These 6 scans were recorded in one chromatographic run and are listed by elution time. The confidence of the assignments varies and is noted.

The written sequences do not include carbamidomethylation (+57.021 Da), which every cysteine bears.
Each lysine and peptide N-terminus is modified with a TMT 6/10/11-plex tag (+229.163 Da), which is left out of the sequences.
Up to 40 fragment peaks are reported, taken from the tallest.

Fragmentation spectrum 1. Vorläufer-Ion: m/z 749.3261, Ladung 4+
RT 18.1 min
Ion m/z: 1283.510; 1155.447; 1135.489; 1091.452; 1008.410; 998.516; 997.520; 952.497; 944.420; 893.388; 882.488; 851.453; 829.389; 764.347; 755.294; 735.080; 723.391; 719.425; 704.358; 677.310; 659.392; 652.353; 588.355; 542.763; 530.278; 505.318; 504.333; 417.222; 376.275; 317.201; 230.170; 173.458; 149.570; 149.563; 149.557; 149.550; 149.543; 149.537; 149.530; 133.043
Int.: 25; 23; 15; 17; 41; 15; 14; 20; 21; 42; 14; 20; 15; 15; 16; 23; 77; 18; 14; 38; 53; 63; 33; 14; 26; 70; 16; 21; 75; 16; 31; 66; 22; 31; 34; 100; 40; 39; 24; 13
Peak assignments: 376.275 y1 +K, 505.318 y2 +E, 652.353 y3 +M[+15.9949], 723.391 y4 +A, 851.453 y5 +Q, 952.497 y6 +T, 530.278 b3 +NAD, 1155.447 b8, 1283.510 b9 +Q, 588.355 y3-64, 659.392 y4-64, 417.222 y5-18^2+, 133.043 imm C(cam), 230.170 whole tag
ID: NADM[+31.9898]SEDMQQDAVDCATQAM[+15.9949]EK, long shot, 30% or NADMSEDM[+31.9898]QQDAVDCATQAM[+15.9949]EK, long shot, 5%
The peaks do not settle the modification site.

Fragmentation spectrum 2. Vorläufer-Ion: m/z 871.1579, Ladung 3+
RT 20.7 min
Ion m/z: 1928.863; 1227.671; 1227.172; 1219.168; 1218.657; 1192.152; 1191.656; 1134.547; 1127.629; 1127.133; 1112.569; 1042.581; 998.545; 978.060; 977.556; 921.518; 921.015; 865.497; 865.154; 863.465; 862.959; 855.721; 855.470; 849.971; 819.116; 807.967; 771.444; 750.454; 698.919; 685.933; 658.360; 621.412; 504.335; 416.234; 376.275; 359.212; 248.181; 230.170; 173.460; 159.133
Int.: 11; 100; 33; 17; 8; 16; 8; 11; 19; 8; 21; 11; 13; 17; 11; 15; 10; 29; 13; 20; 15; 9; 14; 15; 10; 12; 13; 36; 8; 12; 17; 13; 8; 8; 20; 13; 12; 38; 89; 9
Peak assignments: 376.275 y1 +K, 621.412 y4^2+ +E[+21.9819]KK, 685.933 y5^2+ +E, 750.454 y6^2+ +E, 807.967 y7^2+ +D, 921.015 y9^2+ +PE, 977.556 y10^2+ +L, 1127.133 y13^2+ +GLE, 359.212 b1 +E, 416.234 b2 +G, 658.360 b4 +LE, 771.444 b5 +L, 1112.569 b8 +PED, 865.154 p-18^3+, 230.170 whole tag, 865.497 p-18^3+ M+1, 921.518 y9^2+ M+1, 978.060 y10^2+ M+1, 1127.629 y13^2+ M+1
ID: EGLELPEDEEEKKK + a sodium ion in place of a proton (+21.982 Da) (site open), very likely, 90%

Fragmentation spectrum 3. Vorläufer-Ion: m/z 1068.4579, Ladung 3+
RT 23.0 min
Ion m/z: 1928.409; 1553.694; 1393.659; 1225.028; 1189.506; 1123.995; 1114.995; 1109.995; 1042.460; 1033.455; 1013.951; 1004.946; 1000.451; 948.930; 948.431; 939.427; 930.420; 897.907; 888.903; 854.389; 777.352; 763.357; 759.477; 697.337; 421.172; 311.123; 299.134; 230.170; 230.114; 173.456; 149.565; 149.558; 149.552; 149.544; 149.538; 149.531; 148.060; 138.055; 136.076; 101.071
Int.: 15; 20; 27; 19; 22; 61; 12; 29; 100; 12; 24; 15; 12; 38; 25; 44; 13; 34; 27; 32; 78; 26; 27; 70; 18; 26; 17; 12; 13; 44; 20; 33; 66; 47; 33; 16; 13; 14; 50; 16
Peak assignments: 148.060 y1 +E, 311.123 y2 +Y, 759.477 b3 +GKD, 1393.659 b8, 697.337 b8^2+, 1553.694 b9 +C, 777.352 b9^2+, 854.389 b11^2+ +PG, 897.907 b12^2+ +S, 948.431 b13^2+ +T, 1013.951 b14^2+ +M, 1042.460 b15^2+ +G, 1123.995 b16^2+ +Y, 1189.506 b17^2+ +M, 1225.028 b18^2+ +A, 421.172 y3-18, 888.903 b12-18^2+, 939.427 b13-18^2+, 1004.946 b14-18^2+, 1033.455 b15-18^2+, 1114.995 b16-18^2+, 230.114 internal TQ, 101.071 imm Q, 136.076 imm Y, 230.170 whole tag, 948.930 b13^2+ M+1
ID: GKDTCEEDCPGSTMGYMAQSTQYE, near certain, 99%

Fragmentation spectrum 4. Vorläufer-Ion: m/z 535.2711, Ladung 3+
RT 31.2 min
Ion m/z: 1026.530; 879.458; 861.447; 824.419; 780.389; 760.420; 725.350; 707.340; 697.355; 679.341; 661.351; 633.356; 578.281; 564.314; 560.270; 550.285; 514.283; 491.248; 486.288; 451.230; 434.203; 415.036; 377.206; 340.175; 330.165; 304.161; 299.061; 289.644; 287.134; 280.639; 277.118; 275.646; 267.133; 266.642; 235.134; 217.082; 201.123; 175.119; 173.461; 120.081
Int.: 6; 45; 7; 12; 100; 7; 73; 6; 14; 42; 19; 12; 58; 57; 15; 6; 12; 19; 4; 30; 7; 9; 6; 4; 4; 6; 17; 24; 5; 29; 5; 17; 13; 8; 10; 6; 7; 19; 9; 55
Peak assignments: 175.119 y1 +R, 304.161 y2 +E, 451.230 y3 +F, 564.314 y4 +I, 679.341 y5 +D, 340.175 y5^2+, 780.389 y6 +T, 879.458 y7 +V, 1026.530 y8 +F, 377.206 b1 +M[+15.9949], 491.248 b2 +N, 578.281 b3 +S, 725.350 b4 +F, 824.419 b5 +V, 287.134 y2-17, 434.203 y3-17, 861.447 y7-18, 514.283 b3-64, 560.270 b3-18, 661.351 b4-64, 707.340 b4-18, 760.420 b5-64, 550.285 a3, 697.355 a4, 201.123 internal VT, 217.082 internal TD, 277.118 internal FE, 330.165 internal TDI, 120.081 imm F
ID: M[+15.9949]NSFVTDIFER, near certain, 99%

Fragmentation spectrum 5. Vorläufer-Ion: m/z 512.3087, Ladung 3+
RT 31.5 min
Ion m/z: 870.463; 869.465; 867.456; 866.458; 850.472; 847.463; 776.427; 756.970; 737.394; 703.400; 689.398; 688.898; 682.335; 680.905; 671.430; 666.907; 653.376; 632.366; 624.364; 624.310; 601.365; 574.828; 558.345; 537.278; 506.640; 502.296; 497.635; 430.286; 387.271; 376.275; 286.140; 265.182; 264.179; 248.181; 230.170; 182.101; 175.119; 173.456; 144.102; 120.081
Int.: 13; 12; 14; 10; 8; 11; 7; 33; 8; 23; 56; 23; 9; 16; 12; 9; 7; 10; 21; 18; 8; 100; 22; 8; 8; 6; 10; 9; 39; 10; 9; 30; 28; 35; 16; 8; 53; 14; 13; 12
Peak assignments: no assignments
ID: no peptide assigned

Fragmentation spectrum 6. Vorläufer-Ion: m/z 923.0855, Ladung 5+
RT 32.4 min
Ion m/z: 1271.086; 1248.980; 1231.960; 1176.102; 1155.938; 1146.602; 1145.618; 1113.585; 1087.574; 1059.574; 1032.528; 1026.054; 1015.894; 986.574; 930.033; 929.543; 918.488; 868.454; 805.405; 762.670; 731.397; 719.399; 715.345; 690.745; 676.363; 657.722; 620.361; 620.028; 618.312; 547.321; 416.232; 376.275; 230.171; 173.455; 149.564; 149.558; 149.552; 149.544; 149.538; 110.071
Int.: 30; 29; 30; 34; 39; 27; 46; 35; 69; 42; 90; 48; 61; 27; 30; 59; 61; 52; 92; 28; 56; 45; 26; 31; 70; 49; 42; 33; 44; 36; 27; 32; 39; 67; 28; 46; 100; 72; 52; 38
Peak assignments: 547.321 y5, 676.363 y6 +E, 805.405 y7 +E, 918.488 y8 +L, 1032.528 y9 +N, 1145.618 y10 +L, 1271.086 y20^2+, 618.312 b3 +QME, 731.397 b4 +L, 868.454 b5 +H, 719.399 b8^2+ +PDK, 929.543 b12^2+, 620.028 b12^3+, 657.722 b13^3+ +L, 690.745 b14^3+ +V, 1015.894 b21^3+, 1059.574 b22^3+ +M, 1155.938 b24^3+ +CE, 110.071 imm H, 230.171 whole tag, 620.361 b12^3+ M+1
ID: QMELHPDKPPILLVAGKDDMEMCELNLEETGLTR selected as M+1, very likely, 90%

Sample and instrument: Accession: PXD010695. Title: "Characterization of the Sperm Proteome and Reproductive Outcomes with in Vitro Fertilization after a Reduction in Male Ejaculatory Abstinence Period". Sampled organism(s): Homo sapiens. Experimental condition: material: sperm from semen; clinical group: normal. The digestion used trypsin. Acquisition details: instrument Orbitrap Fusion, fragmentation HCD.